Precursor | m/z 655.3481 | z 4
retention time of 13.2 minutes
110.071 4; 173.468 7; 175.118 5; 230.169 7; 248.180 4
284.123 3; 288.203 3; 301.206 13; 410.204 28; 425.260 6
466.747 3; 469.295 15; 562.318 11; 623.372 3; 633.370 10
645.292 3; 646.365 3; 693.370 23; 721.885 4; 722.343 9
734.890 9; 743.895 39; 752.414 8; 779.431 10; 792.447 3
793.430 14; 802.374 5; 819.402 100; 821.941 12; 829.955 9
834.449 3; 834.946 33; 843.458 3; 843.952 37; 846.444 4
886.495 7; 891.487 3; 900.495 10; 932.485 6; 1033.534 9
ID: (+229.16)-APAPGEAPRPPN(+0.98)TVTIPC(+57.02)HHIR 90%
Chemical formula: C112[13C]4H185N34[15N]O32S
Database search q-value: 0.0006
From protein: Putative woronin body protein (CTHT_0014000, G0S1L2)
Organism: Chaetomium thermophilum
Neutral mass: 2617.363 Da
Stretches of unproven order: P2-A3, P4-G5, A7-N12
Identified fragments:
110.071	imm. H
175.118	y1
230.169	tag ion
284.123	internal PGE
288.203	y2
301.206	b1
410.204	y6(2+)
425.260	y3
466.747	y7(2+)
469.295	b3
562.318	y4
623.372	b5
645.292	internal PC(+57.02)HHI
693.370	b12(2+)
722.343	y5
734.890	b13-H2O(2+)
743.895	b13(2+)
752.414	b6
793.430	b14(2+)
802.374	y6-NH3
819.402	y6
834.946	b15-H2O(2+)
843.952	b15(2+)
891.487	b16-H2O(2+)
900.495	b16(2+)
932.485	y7
1033.534	y8

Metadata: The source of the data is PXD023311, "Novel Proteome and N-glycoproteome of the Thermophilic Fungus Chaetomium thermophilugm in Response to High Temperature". This one is from Thermochaetoides thermophila. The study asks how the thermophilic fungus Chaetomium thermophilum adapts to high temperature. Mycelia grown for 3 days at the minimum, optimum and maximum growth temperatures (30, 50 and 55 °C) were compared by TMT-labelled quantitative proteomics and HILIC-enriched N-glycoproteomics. Conditions of this sample: strain: CGMCC 3.17990; material: mycelium; medium: CCM medium; time: 3 days growth; temperature: 30, 50 and 55 °C mixed in one TMT set; fraction: 7. Protease: trypsin. Peptides were fragmented with HCD and the spectra were recorded on Q Exactive Plus.